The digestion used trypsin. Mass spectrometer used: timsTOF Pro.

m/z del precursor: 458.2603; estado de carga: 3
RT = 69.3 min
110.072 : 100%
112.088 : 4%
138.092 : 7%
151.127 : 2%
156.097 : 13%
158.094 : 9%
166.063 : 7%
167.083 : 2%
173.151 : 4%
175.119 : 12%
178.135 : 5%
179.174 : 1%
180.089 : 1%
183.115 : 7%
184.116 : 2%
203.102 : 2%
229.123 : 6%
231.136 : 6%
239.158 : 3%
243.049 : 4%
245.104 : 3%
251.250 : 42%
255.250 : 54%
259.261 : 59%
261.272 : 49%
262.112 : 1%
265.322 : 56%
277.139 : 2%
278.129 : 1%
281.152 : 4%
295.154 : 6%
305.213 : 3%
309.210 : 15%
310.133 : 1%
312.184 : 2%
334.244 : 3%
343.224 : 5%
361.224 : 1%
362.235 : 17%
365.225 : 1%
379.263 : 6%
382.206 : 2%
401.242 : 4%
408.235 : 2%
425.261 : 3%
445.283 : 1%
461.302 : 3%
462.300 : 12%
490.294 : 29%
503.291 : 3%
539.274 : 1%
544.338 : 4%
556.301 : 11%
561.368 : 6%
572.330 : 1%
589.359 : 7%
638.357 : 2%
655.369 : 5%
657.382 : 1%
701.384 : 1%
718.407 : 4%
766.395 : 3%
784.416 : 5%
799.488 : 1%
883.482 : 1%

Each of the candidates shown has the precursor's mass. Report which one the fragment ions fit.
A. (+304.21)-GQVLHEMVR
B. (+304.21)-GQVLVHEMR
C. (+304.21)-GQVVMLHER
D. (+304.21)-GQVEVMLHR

Final answer: D, (+304.21)-GQVEVMLHR.

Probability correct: 0.99
Fragment assignments:
110.07  Imm-H
490.29  b2
362.24  b1
175.12  y1
462.30  a2
556.30  y4
158.09  y1-NH3
589.36  b3
295.15  y2-NH3
561.37  a3
655.37  y5
784.42  y6
112.09  Imm-R-NH3
718.41  b4
305.21  tag ion
425.26  y3
766.40  y6-H2O
334.24  a1
408.24  y3-NH3
701.38  b4-NH3
883.48  y7
572.33  b3-NH3
539.27  y4-NH3